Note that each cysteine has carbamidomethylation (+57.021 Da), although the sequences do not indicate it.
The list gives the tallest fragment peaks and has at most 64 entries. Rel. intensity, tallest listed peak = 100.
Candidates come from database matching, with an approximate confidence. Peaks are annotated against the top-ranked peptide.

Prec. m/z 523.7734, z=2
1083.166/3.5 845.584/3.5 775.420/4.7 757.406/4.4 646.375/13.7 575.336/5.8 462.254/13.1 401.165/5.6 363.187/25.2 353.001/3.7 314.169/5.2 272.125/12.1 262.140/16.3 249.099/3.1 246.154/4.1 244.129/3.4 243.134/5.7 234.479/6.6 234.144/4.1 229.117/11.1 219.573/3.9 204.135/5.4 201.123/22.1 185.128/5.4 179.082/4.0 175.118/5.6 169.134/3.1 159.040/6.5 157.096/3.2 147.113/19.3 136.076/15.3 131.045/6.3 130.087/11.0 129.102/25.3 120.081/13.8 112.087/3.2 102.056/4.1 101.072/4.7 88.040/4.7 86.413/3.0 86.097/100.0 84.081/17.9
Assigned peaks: 147.113 = y1+; 262.140 = y2+; 363.187 = y3+; 462.254 = y4+; 575.336 = y5+; 646.375 = y6+; 775.420 = y7+; 159.040 = b1+; 272.125 = b2+; 401.165 = b3+; 129.102 = y1-H2O+; 130.087 = y1-NH3+; 757.406 = y7-H2O+; 131.045 = a1+; 244.129 = a2+; 185.128 = internal AL; 201.123 = internal VT; 243.134 = internal LE; 314.169 = internal LEA; 84.081 = immonium K-NH3; 86.097 = immonium L/I; 88.040 = immonium D; 102.056 = immonium E
Likeliest peptide: (+43.01)-DLEALVTDK
Conf.: secure, 99%
Modifications: carbamylation on the N-terminus
Chemical formula: C44H75N11O18
Theoretical neutral mass: 1045.5292 Da
Precursor error: +3.0 ppm
Bond coverage: 8 of 8
From protein: Phosphoglucomutase-like protein 5 (PGM5, Q15124)
Protein positions: 449-457
Order not fixed by the main ion series: none

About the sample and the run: Organism of origin: Homo sapiens. Sample details: material: lung tissue; clinical group: adjacent non-tumor lung; method: label-free LC-MS/MS, Q Exactive, basic reversed-phase fractionation; fraction: bRPLC fraction 01. Protease used: trypsin. Fragmentation: HCD.